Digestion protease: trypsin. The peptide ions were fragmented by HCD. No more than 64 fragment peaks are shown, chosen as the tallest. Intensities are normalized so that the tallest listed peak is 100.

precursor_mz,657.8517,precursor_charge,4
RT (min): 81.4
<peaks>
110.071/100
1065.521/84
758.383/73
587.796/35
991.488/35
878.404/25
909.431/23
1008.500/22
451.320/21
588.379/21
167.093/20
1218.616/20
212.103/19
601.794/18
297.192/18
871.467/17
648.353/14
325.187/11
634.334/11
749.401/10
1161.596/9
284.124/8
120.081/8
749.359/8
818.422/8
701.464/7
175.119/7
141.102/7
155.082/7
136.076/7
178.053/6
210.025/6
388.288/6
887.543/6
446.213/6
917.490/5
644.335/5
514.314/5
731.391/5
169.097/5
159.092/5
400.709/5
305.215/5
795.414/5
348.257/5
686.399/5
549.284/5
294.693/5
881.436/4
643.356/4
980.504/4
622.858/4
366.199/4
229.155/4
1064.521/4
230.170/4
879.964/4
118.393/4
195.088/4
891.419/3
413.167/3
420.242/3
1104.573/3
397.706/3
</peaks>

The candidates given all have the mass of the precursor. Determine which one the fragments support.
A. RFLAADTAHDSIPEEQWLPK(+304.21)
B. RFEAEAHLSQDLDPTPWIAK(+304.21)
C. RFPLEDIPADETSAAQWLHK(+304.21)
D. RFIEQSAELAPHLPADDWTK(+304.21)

Choose C, RFPLEDIPADETSAAQWLHK(+304.21). Ion types: b and y; matched: 2 for A, 1 for B, 11 for C and 2 for D.

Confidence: 0.99
Labelled peaks:
110.071: Imm-H
120.081: Imm-F
159.092: Imm-W
284.124: internal PAD
294.693: y2^2+
305.215: intact tag
413.167: internal PADE
451.320: y1
514.314: b4
588.379: y2
622.858: y8^2+
643.356: b5
701.464: y3
758.383: b6
795.414: y11^2+
871.467: b7
887.543: y4